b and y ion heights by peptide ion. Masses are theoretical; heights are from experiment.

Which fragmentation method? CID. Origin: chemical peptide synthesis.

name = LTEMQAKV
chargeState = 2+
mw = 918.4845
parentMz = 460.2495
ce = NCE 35
mz,INTENSITY,Annotation
705.360,1.00,y6
401.710,0.76,b7++
215.139,0.38,b2
802.413,0.38,b7
674.318,0.28,b6
445.277,0.23,y4
576.317,0.21,y5
403.707,0.18,y7++
806.408,0.18,y7
344.182,0.14,b3
246.181,0.11,y2
603.281,0.11,b5
317.218,0.08,y3
353.184,0.04,y6++
475.222,0.04,b4
END

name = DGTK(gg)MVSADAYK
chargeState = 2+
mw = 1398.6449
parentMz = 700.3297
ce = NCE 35
mz,INTENSITY,Annotation
654.309,1.00,y6
642.816,0.86,y11++
884.418,0.83,y8
753.378,0.67,y7
563.782,0.47,y9++
746.350,0.35,b6
614.306,0.32,y10++
647.282,0.20,b5
567.277,0.19,y5
381.213,0.17,y3
496.240,0.17,y4
516.241,0.13,b4
1253.547,0.10,b11
310.176,0.09,y2
904.419,0.09,b8
833.382,0.08,b7
1019.446,0.08,b9
1090.483,0.08,b10
1126.556,0.07,y9
274.103,0.02,b3
END

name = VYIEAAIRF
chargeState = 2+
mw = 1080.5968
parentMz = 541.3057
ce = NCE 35
mz,INTENSITY,Annotation
458.766,1.00,b8++
819.472,0.65,y7
263.139,0.43,b2
706.388,0.41,y6
577.346,0.30,y5
506.309,0.27,y4
916.525,0.23,b8
410.240,0.16,y7++
435.271,0.16,y3
322.187,0.14,y2
376.223,0.14,b3
505.266,0.13,b4
647.340,0.12,b6
576.303,0.09,b5
760.424,0.09,b7
166.086,0.06,y1
491.771,0.04,y8++
253.658,0.02,y4++
982.536,0.02,y8
END